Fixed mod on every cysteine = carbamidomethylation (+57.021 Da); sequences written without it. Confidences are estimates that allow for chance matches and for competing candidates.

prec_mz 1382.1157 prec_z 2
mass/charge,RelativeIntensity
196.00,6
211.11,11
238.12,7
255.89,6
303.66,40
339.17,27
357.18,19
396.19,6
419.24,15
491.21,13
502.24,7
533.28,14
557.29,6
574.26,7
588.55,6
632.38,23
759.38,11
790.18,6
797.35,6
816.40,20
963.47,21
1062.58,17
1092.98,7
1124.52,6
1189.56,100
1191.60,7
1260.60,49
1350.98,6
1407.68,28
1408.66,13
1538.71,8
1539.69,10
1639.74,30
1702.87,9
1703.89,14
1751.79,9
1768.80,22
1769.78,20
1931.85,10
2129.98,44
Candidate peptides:
1. EVQYNPTYETMFAPEFGPENPFR (confident)
Mods: none; Formula: C127H175N29O39S; Precursor mass error: -5.6 ppm; Bonds covered: 14 of 22; Species: Homo sapiens; Order not fixed by the main ion series: E1-Q3, Y4-N5, P6-T7, P14-E15, P18-E19, P21-R23
Fragment assignments: 1189.56 [y10], 1260.60 [y11], 2129.98 [y18], 1639.74 [y14], 1407.68 [y12], 339.17 [b3-H2O], 1768.80 [y15], 963.47 [y8], 816.40 [y7], 357.18 [b3], 419.24 [y3], 533.28 [y4], 491.21 [int PTYE], 211.11 [b2-H2O], 759.38 [y6], 1931.85 [y16], 1751.79 [y15-NH3], 1538.71 [y13], 502.24 [b4-H2O]

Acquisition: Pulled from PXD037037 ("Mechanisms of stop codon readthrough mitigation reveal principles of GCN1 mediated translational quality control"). The study's record names Caenorhabditis elegans and Homo sapiens. The protein sample was treated with trypsin for digestion. For these measurements the instrument was Q Exactive HF and fragmentation was done by HCD.